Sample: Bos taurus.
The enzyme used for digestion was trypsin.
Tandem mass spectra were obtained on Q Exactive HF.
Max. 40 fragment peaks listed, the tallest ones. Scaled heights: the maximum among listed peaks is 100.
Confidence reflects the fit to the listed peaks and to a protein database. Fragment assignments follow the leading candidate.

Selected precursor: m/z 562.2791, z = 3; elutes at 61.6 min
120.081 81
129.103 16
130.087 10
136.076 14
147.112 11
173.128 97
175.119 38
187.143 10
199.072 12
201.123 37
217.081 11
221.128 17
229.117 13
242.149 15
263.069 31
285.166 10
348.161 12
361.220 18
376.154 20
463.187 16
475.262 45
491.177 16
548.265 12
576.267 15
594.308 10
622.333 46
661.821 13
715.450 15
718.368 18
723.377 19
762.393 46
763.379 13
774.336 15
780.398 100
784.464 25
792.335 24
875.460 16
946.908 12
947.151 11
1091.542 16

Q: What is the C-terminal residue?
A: R = arginine.

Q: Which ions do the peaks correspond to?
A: 175.12 [y1 +R], 361.22 [y3 +VS], 475.26 [y4 +N], 622.33 [y5 +F], 723.38 [y6 +T], 780.40 [y7 +G], 201.12 [b2 +TV], 348.16 [b3 +M[Oxidation]], 463.19 [b4 +D], 576.27 [b5 +I], 792.34 [b7 +DT], 762.39 [y7-18], 763.38 [y7-17], 1091.54 [y10-18], 774.34 [b7-18], 173.13 [a2], 199.07 [int DT-18], 217.08 [int DT], 229.12 [int DI], 263.07 [int M[Oxidation]D], 376.15 [int M[Oxidation]DI], 491.18 [int M[Oxidation]DID], 120.08 [imm. F]

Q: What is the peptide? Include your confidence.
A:
1. TVM[Oxidation]DIDTLGTFNVSR, 0.99